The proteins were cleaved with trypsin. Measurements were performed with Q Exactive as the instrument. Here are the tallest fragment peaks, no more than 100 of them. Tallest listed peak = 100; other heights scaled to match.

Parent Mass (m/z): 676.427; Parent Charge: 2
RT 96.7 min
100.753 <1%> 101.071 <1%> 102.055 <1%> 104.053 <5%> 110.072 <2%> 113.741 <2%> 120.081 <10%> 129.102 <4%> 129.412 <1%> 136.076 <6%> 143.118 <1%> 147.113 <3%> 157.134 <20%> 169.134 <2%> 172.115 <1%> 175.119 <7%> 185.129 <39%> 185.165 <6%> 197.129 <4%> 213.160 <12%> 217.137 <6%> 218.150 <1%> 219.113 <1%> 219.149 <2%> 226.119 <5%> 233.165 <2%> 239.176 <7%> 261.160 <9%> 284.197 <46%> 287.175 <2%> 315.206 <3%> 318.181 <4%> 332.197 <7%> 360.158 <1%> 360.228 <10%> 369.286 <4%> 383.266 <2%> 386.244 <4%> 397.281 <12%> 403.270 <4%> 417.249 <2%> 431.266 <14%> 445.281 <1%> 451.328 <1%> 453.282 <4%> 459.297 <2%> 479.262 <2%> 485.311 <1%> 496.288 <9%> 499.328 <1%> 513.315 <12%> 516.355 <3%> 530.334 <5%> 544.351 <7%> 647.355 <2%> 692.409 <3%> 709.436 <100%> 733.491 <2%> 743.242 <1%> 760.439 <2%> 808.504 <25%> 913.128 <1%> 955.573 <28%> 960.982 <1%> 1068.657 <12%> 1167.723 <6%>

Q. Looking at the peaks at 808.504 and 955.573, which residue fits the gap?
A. Gap of 147.069 observed, consistent with residue mass 147.068 for phenylalanine (F).

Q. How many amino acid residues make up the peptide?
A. A total of 12 residues.

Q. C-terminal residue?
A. R = arginine.

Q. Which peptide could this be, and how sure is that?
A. AIVLFVPVPQLR
Estimated confidence: 0.99

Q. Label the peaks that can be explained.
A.
* 101.071 = imm(Q)
* 120.081 = imm(F)
* 157.134 = a2
* 169.134 = int. VP-CO
* 175.119 = y1
* 185.129 = b2
* 185.165 = int. IV-CO
* 197.129 = int. VP
* 213.160 = int. IV
* 226.119 = int. PQ
* 233.165 = int. LF-CO
* 261.160 = int. LF
* 284.197 = b3
* 360.228 = int. VLF
* 369.286 = a4
* 397.281 = b4
* 459.297 = int. VLFV
* 496.288 = y4-NH3
* 513.315 = y4
* 516.355 = a5
* 544.351 = b5
* 692.409 = y6-NH3
* 709.436 = y6
* 808.504 = y7
* 955.573 = y8
* 1068.657 = y9
* 1167.723 = y10

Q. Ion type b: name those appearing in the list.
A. b2, b3, b4 and b5.

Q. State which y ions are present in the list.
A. y1, y4, y6, y7, y8, y9 and y10.

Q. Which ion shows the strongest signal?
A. That peak, m/z 709.436, is y6: the last 6 residues (PVPQLR), charge 1+.